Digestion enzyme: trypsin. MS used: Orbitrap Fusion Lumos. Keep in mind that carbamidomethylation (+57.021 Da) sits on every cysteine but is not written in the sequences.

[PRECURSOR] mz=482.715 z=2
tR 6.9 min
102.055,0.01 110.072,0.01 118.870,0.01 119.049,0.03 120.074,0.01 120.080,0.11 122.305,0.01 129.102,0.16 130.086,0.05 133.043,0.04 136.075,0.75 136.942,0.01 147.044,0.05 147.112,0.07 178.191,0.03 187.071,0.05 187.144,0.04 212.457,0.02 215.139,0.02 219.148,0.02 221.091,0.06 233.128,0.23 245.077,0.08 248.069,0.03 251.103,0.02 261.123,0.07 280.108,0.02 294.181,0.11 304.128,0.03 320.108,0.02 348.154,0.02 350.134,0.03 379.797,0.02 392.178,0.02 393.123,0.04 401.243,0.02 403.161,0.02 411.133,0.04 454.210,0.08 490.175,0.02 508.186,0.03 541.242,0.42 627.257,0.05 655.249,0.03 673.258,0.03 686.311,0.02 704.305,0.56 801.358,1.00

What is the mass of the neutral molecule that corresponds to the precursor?
(m/z − 1.00728) × 2 = 963.415 Da.

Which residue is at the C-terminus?
Lysine [K].

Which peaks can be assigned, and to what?
imm. F 120.080 | y1-18 129.102 | y1-17 130.086 | imm. C(cam) 133.043 | imm. Y 136.075 | y1 147.112 | a2 233.128 | internal-SC 248.069 | internal-YS 251.103 | b2 261.123 | y2 294.181 | internal-PYS 348.154 | y6-18^2 392.178 | internal-YSC-18 393.123 | internal-YSC 411.133 | y3 454.210 | internal-PYSC 508.186 | y4 541.242 | internal-PYSCF 655.249 | y5 704.305 | y6 801.358

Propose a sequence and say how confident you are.
YPYSCFK
Estimated probability: 0.99
Other possibilities: -